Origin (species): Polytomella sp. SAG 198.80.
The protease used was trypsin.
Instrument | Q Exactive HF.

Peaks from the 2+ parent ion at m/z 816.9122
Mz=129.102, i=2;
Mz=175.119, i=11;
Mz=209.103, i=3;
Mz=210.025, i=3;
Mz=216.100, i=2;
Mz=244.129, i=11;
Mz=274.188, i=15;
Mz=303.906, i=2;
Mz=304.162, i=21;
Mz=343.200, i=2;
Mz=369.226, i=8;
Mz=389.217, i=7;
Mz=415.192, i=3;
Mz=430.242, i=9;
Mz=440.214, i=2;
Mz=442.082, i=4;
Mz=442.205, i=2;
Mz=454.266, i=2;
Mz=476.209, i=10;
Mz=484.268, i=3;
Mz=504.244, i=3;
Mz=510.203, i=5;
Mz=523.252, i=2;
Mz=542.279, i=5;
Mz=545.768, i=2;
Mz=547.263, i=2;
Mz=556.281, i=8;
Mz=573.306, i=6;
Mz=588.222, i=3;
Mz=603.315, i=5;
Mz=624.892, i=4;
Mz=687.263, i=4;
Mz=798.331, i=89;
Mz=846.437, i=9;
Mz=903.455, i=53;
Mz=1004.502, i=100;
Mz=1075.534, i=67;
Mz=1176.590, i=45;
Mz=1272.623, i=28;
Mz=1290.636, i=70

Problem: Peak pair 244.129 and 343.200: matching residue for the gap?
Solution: Here the gap is 99.071, a match for valine (V) with its residue mass of 99.068.

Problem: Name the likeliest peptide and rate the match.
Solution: SGVVNTATGGSVVDDVR
Estimated probability: 0.99

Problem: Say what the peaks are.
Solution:
175.119 → y1
216.100 → NT internal
244.129 → b3
274.188 → y2
343.200 → b4
389.217 → y3
440.214 → b5-NH3
504.244 → y4
603.315 → y5
846.437 → y8
903.455 → y9
1004.502 → y10
1075.534 → y11
1176.590 → y12
1272.623 → y13-H2O
1290.636 → y13

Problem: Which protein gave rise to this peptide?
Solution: procollagen-proline 4-dioxygenase (PPAR00522_LOCUS12793, A0A7S0YFG9, Polytomella parva), residues 69 to 85.